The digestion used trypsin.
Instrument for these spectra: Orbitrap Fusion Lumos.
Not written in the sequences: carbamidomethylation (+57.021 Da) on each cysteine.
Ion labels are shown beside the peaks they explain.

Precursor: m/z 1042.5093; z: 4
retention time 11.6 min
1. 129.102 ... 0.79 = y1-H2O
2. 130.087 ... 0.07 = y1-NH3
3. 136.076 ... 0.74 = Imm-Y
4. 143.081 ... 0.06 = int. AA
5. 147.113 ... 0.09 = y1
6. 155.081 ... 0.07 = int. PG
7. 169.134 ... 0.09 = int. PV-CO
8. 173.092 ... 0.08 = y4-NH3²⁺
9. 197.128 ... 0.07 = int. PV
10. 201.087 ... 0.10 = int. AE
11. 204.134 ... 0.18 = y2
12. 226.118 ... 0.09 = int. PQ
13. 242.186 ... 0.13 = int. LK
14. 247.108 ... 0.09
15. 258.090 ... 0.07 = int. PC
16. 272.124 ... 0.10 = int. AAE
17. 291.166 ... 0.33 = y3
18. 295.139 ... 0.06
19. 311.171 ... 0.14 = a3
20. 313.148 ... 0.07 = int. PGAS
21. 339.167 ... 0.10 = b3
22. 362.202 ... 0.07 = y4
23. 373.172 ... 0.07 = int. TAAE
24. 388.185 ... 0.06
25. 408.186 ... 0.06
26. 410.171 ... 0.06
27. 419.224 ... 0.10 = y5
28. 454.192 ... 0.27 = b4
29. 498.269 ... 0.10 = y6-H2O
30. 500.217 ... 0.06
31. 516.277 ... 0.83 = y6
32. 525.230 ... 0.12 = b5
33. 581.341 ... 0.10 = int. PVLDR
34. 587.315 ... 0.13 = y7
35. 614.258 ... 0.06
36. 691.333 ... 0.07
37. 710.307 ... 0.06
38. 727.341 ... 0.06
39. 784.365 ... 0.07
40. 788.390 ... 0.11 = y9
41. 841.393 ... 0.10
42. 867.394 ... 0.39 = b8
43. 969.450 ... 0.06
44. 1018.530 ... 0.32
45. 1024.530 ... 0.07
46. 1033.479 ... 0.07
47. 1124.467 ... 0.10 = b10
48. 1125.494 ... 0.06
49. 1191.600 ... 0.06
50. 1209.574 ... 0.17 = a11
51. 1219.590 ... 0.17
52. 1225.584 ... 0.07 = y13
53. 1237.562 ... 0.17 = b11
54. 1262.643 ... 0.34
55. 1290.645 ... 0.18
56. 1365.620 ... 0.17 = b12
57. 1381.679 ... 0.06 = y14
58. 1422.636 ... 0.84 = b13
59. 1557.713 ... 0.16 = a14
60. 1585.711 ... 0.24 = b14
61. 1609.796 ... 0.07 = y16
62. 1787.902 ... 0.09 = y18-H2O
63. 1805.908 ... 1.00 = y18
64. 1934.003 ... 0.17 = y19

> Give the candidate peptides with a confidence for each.
(-17.03)-QNIDAGERPCLQGYYTAAELKPVLDRPPQDSNAPGASGK
Chance of being right: 0.99